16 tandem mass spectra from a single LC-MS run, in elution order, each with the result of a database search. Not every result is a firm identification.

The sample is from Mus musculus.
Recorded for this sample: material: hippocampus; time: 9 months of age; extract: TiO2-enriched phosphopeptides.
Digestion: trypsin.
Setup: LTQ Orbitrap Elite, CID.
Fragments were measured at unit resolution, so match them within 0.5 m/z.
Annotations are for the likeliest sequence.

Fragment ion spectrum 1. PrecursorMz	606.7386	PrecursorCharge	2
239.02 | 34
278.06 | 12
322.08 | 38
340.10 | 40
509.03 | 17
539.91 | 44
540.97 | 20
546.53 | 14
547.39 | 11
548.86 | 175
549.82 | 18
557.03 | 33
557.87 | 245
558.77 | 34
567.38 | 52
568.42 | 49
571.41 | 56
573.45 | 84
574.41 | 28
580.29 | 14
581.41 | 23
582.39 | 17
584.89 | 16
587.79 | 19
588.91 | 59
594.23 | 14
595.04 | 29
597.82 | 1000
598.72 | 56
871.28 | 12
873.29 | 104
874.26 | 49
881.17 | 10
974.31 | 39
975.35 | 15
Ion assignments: 239.02 -> b2, 322.08 -> b3-H2O, 340.10 -> b3, 557.87 -> p-H3PO4++, 597.82 -> p-H2O++, 871.28 -> b8-H3PO4, 873.29 -> y7, 874.26 -> y7 M+1, 974.31 -> y8, 975.35 -> y8 M+1
Peptide: THTPS(ph)PTS(ph)PK, moderate / THTPSPT(ph)S(ph)PK, very weak / THTPS(ph)PT(ph)SPK, very weak
Organism: Mus musculus

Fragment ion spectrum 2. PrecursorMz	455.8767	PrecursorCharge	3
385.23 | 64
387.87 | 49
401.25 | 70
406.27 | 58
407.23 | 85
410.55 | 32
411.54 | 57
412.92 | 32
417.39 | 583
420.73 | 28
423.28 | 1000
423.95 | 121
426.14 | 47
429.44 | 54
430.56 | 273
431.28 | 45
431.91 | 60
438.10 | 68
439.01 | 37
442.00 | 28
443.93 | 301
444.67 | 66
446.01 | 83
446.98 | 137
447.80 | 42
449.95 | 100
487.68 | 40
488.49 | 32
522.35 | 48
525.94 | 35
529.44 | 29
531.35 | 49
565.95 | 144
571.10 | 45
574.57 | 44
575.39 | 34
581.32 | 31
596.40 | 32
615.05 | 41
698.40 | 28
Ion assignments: 401.25 -> y3, 407.23 -> b4-H3PO4, 423.28 -> p-H3PO4+++, 449.95 -> p-H2O+++, 529.44 -> y4, 565.95 -> y11-H3PO4++, 581.32 -> b6-H3PO4
Peptide: HSS(ph)LSSSAKPER, weak / HS(ph)SLSSSAKPER, very weak
Organism: Mus musculus

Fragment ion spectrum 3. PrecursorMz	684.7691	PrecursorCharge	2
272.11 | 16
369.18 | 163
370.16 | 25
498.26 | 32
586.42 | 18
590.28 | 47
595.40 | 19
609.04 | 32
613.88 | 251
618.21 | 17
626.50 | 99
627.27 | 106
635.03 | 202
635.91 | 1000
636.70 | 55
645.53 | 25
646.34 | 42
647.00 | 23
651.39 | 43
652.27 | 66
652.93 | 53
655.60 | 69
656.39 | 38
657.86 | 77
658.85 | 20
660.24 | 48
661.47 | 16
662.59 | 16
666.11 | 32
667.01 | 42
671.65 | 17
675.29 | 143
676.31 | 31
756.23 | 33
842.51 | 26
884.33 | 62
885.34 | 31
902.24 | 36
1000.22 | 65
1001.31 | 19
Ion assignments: 272.11 -> y2, 369.18 -> y3, 370.16 -> y3 M+1, 498.26 -> y4, 627.27 -> y5, 635.91 -> p-H3PO4++, 756.23 -> y6, 902.24 -> b8-H3PO4, 1000.22 -> b8, 1001.31 -> b8 M+1
Peptide: TSQS(ph)EEEEPPR, weak / TS(ph)QSEEEEPPR, very weak / T(ph)SQSEEEEPPR, very weak
Organism: Mus musculus

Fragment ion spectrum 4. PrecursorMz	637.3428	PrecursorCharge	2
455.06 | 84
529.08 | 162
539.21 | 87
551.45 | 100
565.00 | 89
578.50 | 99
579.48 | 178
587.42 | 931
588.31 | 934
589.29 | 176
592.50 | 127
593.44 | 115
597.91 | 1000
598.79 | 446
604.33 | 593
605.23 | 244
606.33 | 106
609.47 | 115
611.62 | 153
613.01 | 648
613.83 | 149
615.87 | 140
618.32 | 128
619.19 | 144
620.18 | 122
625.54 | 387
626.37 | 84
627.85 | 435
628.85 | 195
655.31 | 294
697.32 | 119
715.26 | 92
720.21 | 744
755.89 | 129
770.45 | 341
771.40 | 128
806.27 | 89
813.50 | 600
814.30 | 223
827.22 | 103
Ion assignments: 587.42 -> b5, 588.31 -> y6, 589.29 -> y6 M+1
Peptide: FKVPDVEASGPK, weak

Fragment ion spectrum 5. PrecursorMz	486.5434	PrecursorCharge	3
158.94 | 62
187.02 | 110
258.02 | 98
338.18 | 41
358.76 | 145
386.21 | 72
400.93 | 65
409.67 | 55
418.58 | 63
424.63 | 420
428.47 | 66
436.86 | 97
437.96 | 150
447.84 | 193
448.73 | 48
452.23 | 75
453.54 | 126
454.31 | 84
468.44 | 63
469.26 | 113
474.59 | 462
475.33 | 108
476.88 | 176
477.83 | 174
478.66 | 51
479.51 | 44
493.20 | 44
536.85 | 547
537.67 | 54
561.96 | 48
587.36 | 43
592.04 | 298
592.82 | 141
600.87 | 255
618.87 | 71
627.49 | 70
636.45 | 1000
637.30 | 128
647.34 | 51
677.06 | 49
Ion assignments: 158.94 -> a2, 187.02 -> b2, 258.02 -> b3, 386.21 -> b4, 409.67 -> y7++, 424.63 -> y11+++, 469.26 -> b9-H2O++, 493.20 -> y8++, 536.85 -> y9++, 587.36 -> y11-H3PO4++, 600.87 -> y10++, 636.45 -> y11++
Peptide: DAAQSS(ph)PAFGDRR, moderate / DAAQS(ph)SPAFGDRR, very weak
Organism: Mus musculus

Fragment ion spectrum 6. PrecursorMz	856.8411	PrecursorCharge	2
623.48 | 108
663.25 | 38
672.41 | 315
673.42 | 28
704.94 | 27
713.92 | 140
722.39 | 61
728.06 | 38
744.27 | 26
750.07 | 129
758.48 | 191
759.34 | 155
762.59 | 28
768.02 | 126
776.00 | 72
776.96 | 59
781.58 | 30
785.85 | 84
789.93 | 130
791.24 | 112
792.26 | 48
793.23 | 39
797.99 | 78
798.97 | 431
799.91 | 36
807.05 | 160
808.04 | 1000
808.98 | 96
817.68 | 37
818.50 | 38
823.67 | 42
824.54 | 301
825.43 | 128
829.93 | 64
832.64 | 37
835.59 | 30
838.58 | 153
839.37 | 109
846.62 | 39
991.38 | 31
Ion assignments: 672.41 -> y12++, 713.92 -> y13-H3PO4++, 722.39 -> b6, 791.24 -> b7-H3PO4, 792.26 -> b7-H3PO4 M+1, 808.04 -> p-H3PO4++, 824.54 -> y8, 825.43 -> y8 M+1, 991.38 -> y9
Peptide: TST(ph)PVRS(ph)PGGSTM(ox)MK, moderate / TST(ph)PVRSPGGS(ph)TM(ox)MK, very weak / TS(ph)TPVRS(ph)PGGSTM(ox)MK, very weak

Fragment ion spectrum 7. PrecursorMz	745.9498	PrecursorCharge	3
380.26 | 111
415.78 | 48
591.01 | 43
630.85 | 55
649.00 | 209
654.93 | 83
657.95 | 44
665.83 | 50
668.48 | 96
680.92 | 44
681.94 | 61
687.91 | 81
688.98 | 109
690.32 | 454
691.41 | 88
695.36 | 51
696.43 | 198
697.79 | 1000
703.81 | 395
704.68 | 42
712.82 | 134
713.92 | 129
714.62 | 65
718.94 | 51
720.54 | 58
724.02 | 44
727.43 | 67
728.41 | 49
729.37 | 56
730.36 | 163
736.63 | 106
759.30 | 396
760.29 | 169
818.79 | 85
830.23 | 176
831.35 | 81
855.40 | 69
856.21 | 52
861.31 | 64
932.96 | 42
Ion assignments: 380.26 -> y7++, 415.78 -> y8++, 654.93 -> b15-H3PO4++, 668.48 -> b14++, 690.32 -> b16-H3PO4++, 696.43 -> b7, 703.81 -> b15++, 730.36 -> b16-H2O++, 759.30 -> y7, 760.29 -> y7 M+1, 830.23 -> y8, 831.35 -> y8 M+1
Peptide: AGEAS(ph)AES(ph)TGAADGAAPEEGEAK, very weak / AGEAS(ph)AEST(ph)GAADGAAPEEGEAK, very weak

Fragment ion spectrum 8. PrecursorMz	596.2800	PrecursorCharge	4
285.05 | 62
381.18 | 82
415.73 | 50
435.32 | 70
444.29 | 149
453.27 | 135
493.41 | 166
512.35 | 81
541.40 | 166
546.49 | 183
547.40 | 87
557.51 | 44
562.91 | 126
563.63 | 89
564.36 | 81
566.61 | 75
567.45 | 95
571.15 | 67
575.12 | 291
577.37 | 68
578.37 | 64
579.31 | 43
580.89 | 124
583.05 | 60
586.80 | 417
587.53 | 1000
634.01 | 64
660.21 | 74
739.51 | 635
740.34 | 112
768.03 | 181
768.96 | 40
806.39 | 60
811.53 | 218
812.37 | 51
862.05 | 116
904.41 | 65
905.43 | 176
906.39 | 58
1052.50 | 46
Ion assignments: 381.18 -> b7++, 453.27 -> b9++, 493.41 -> y14+++ or y10-H3PO4++, 512.35 -> y15+++, 541.40 -> y16+++, 546.49 -> y5, 547.40 -> y5 M+1, 575.12 -> y17+++, 660.21 -> b6, 739.51 -> y14++, 768.03 -> y15++, 811.53 -> y16++, 862.05 -> y17++, 905.43 -> b9, 906.39 -> b9 M+1
Peptide: DKTESVTSGPLSPEGS(ph)PSKSPSK, weak / DKTESVTSGPLSPEGSPSKS(ph)PSK, very weak / DKTESVTSGPLS(ph)PEGSPSKSPSK, very weak / DKTESVTSGPLSPEGSPS(ph)KSPSK, very weak
Organism: Mus musculus

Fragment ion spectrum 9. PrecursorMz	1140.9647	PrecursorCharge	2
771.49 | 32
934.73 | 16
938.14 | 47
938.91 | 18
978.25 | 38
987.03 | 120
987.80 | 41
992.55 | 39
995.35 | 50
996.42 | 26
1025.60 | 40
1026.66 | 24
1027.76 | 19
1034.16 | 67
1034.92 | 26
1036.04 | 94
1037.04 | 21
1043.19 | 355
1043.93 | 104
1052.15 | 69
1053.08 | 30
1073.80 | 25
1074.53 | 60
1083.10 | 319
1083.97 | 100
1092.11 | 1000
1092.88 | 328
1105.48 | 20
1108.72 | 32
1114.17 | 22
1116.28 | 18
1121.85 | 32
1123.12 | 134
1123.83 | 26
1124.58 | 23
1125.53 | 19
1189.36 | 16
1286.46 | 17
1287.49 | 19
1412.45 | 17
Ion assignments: 771.49 -> y6, 978.25 -> y8-NH3, 987.03 -> y18-H3PO4++, 992.55 -> y17++, 995.35 -> y8, 996.42 -> y8 M+1, 1036.04 -> y18++, 1043.19 -> b10, 1092.11 -> p-H3PO4++, 1412.45 -> b14-H3PO4
Peptide: LPSS(ph)SSEMGSQDGS(ph)PLRETR, very weak / LPSSS(ph)SEMGSQDGS(ph)PLRETR, very weak / LPSSSS(ph)EMGSQDGS(ph)PLRETR, very weak / LPS(ph)SSSEMGSQDGS(ph)PLRETR, very weak

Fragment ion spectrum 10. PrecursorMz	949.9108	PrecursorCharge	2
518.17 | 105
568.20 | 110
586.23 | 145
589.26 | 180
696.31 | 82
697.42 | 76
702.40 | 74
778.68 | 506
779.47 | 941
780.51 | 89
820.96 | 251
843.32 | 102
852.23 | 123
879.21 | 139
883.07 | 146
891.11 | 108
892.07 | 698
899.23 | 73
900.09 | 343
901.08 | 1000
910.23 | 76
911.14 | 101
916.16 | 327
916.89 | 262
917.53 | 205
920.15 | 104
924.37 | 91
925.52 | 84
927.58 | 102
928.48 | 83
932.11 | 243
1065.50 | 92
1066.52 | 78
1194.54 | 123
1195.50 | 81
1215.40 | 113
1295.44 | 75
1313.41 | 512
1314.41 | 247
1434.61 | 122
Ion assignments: 568.20 -> b5-H2O, 586.23 -> b5, 779.47 -> y15-H3PO4++, 901.08 -> p-H3PO4++, 910.23 -> y8-NH3, 916.16 -> y9-H3PO4, 927.58 -> y8, 1215.40 -> y12-H3PO4, 1295.44 -> y12-H2O, 1313.41 -> y12, 1314.41 -> y12 M+1
Peptide: WGQTLPTTSS(ph)TDEGNPK, very weak / WGQTLPTTSST(ph)DEGNPK, very weak / WGQTLPTTS(ph)STDEGNPK, very weak / WGQTLPTT(ph)SSTDEGNPK, very weak

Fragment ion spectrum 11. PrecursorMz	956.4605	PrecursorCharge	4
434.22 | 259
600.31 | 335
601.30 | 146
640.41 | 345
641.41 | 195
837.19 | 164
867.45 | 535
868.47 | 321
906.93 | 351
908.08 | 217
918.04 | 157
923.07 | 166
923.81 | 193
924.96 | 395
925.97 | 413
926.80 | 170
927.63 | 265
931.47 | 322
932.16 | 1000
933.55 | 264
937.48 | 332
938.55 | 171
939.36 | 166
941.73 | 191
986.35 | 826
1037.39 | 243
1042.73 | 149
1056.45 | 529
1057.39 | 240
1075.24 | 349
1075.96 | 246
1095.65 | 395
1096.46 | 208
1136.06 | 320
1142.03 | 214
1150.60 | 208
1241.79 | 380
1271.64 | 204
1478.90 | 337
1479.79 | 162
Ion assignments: 434.22 -> y8++, 600.31 -> y5, 601.30 -> y5 M+1, 837.19 -> y23+++, 867.45 -> y8, 923.07 -> y18-H2O++, 1037.39 -> y29+++, 1042.73 -> b32-H3PO4+++, 1056.45 -> y30+++, 1075.24 -> b32+++, 1142.03 -> y21++ or b34+++, 1241.79 -> y24-H3PO4++, 1271.64 -> b25++
Peptide: GEGVSQVGPGT(ph)PPAPES(ph)PRKPISGVQGNDPGISLPQR, weak / GEGVSQVGPGT(ph)PPAPESPRKPIS(ph)GVQGNDPGISLPQR, very weak / GEGVS(ph)QVGPGTPPAPES(ph)PRKPISGVQGNDPGISLPQR, very weak / GEGVS(ph)QVGPGTPPAPESPRKPIS(ph)GVQGNDPGISLPQR, very weak
Organism: Mus musculus

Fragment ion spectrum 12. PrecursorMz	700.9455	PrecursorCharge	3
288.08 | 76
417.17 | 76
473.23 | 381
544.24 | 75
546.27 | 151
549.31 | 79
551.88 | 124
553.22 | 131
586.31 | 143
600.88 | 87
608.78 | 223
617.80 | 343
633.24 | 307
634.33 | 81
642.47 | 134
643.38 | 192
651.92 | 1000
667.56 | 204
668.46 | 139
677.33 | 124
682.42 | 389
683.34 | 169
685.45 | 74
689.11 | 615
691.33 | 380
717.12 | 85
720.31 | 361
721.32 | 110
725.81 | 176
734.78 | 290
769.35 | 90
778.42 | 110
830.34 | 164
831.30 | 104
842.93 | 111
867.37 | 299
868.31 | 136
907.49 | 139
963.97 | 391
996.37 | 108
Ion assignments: 288.08 -> y2, 417.17 -> y3, 544.24 -> b9-H2O++, 546.27 -> y4, 549.31 -> y9++, 553.22 -> b9++, 608.78 -> b10-H2O++, 617.80 -> b10++, 633.24 -> y5, 634.33 -> y5 M+1, 642.47 -> y10++ or b11-H3PO4++, 682.42 -> b11-H2O++ or y16+++, 691.33 -> b11++, 720.31 -> y6, 721.32 -> y6 M+1, 725.81 -> b12-H2O++, 734.78 -> b12++, 769.35 -> b13-H2O++, 778.42 -> b13++, 842.93 -> b14++, 867.37 -> y7, 868.31 -> y7 M+1, 907.49 -> b15++, 963.97 -> b16++, 996.37 -> y8
Peptide: GHS(ph)PEDDWTEFSSEEIR, strong
Precursor error: +1.8 ppm
Backbone bonds with an ion: 9 of 16
Organism: Mus musculus

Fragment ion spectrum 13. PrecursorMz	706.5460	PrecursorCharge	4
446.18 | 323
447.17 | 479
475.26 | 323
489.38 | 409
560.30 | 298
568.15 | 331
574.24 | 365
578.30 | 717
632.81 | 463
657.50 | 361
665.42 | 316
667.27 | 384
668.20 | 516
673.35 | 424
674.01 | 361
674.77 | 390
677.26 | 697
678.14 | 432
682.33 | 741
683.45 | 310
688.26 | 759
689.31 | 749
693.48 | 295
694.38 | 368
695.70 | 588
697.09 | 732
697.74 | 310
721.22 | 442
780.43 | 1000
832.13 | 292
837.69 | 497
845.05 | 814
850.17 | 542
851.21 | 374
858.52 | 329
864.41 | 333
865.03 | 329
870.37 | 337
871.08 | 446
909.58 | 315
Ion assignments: 475.26 -> y4, 574.24 -> y5, 677.26 -> b6, 682.33 -> p-H3PO4++++, 721.22 -> y6, 780.43 -> y13++, 832.13 -> y7-H2O, 845.05 -> y14++, 850.17 -> y7, 851.21 -> y7 M+1, 909.58 -> y15++
Peptide: DVMSDETNNEETES(ph)PSQEFVNITK, moderate / DVMSDETNNEETESPS(ph)QEFVNITK, very weak
Organism: Mus musculus

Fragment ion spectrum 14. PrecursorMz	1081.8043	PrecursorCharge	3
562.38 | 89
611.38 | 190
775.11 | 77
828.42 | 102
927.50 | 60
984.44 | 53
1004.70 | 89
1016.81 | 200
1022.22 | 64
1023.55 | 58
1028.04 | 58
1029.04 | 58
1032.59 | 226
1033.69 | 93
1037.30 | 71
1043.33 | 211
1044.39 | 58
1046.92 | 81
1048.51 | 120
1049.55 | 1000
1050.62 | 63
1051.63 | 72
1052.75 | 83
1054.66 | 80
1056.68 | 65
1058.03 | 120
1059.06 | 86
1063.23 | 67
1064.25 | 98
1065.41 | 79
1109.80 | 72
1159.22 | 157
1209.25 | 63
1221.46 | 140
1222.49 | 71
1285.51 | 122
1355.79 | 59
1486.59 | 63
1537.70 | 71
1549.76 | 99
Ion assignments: 562.38 -> y10-H3PO4++, 611.38 -> y10++, 828.42 -> y7 or b8, 927.50 -> b9, 984.44 -> y16-H2O++, 1049.55 -> p-H3PO4+++, 1159.22 -> y19++, 1221.46 -> y10, 1222.49 -> y10 M+1, 1486.59 -> b14, 1537.70 -> y27-H3PO4++
Peptide: ATTPQLTDVSEDLDQQS(ph)LPS(ph)EPEEALNR, weak / ATTPQLTDVS(ph)EDLDQQSLPS(ph)EPEEALNR, very weak
Organism: Mus musculus

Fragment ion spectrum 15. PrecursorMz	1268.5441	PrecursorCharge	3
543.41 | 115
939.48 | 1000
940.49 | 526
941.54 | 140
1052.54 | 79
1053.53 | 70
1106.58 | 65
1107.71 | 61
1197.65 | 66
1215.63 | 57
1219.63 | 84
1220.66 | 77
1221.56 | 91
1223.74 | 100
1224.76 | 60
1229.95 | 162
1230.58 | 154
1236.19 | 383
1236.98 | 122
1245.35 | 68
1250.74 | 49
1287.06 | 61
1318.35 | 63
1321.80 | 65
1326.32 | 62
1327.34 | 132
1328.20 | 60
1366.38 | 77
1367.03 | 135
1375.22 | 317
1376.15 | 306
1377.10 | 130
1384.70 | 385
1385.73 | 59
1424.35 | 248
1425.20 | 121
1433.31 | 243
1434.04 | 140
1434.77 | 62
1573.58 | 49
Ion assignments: 543.41 -> y5, 939.48 -> y9, 940.49 -> y9 M+1, 1052.54 -> y10, 1106.58 -> b11, 1197.65 -> y11-H2O, 1215.63 -> y11, 1219.63 -> b12, 1220.66 -> b12 M+1, 1236.19 -> p-H3PO4+++, 1327.34 -> b25-H3PO4++, 1424.35 -> b26-H2O++, 1433.31 -> b26++, 1434.77 -> b14
Peptide: GHDLSPLASDILTNTS(ph)GS(ph)MDEGDDYLPPTTPAVEK, very weak / GHDLSPLASDILTNT(ph)S(ph)GSMDEGDDYLPPTTPAVEK, very weak / GHDLSPLASDILTNT(ph)SGS(ph)MDEGDDYLPPTTPAVEK, very weak / GHDLS(ph)PLASDILTNTSGS(ph)MDEGDDYLPPTTPAVEK, very weak

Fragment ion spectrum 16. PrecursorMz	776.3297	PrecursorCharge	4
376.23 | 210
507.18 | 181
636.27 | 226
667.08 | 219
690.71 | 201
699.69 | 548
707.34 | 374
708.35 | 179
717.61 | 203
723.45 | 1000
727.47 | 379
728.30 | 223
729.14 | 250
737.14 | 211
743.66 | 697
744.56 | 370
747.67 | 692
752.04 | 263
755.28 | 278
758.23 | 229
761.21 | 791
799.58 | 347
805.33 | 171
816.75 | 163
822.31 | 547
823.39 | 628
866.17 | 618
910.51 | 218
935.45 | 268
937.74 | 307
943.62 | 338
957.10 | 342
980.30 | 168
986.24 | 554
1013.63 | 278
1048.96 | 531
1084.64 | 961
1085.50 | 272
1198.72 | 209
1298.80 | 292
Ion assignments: 376.23 -> y3, 507.18 -> y4, 636.27 -> y5, 667.08 -> b19-H3PO4+++, 707.34 -> y6, 708.35 -> y6 M+1, 717.61 -> y13++ or b20-H2O+++, 723.45 -> b20+++, 752.04 -> p-H3PO4++++, 758.23 -> b6-H2O, 761.21 -> b21+++, 799.58 -> b22+++ or y23-H3PO4+++, 805.33 -> y7-NH3, 822.31 -> y7, 823.39 -> b23+++, 866.17 -> b24+++, 935.45 -> y8, 943.62 -> b26+++, 957.10 -> b17++, 1013.63 -> b18++, 1048.96 -> b19++, 1084.64 -> b20++, 1198.72 -> b22++ or y23-H3PO4++, 1298.80 -> b24++
Peptide: KS(ph)EPSS(ph)PDHGSSAIEQDLAALDAEMTQK, very weak / KSEPS(ph)S(ph)PDHGSSAIEQDLAALDAEMTQK, very weak / KSEPSS(ph)PDHGS(ph)SAIEQDLAALDAEMTQK, very weak / KSEPSS(ph)PDHGSS(ph)AIEQDLAALDAEMTQK, very weak